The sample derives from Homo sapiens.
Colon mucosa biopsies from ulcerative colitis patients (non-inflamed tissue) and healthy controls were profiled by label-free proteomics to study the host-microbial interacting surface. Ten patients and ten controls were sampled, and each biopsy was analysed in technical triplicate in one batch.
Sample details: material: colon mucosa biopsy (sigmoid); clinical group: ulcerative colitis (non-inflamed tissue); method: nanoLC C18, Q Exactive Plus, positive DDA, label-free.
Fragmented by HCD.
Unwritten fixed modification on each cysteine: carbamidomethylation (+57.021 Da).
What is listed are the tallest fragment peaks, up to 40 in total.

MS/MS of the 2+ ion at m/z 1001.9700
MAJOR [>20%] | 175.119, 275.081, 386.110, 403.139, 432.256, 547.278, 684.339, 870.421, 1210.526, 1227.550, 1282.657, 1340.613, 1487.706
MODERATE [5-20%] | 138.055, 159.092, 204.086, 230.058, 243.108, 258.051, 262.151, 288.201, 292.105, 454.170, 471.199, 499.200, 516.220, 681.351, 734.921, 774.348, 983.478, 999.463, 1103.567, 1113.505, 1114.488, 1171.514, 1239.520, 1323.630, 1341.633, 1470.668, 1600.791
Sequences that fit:
1) CNQIFINNEWHDAVSR (confidence 90%)
Elemental formula: C86H127N27O27S
Calculated monoisotopic mass: 2001.9115 Da
Cleavages seen: 12 of 15
From protein: Aldehyde dehydrogenase, mitochondrial (ALDH2, P05091)
Organism: Homo sapiens
Order not shown by the fragments: C1-N2, F5-I6, A13-V14
Peak annotations:
immonium W 159.092
y1 175.119
int NQ 243.108
b2-NH3 258.051
y2 262.151
b2 275.081
b3-NH3 386.110
b3 403.139
y4 432.256
b4-NH3 499.200
b4 516.220
y5 547.278
y6 684.339
y7 870.421
y8 999.463
y9 1113.505
y10-NH3 1210.526
y10 1227.550
y12-NH3 1470.668
y12 1487.706
y13 1600.791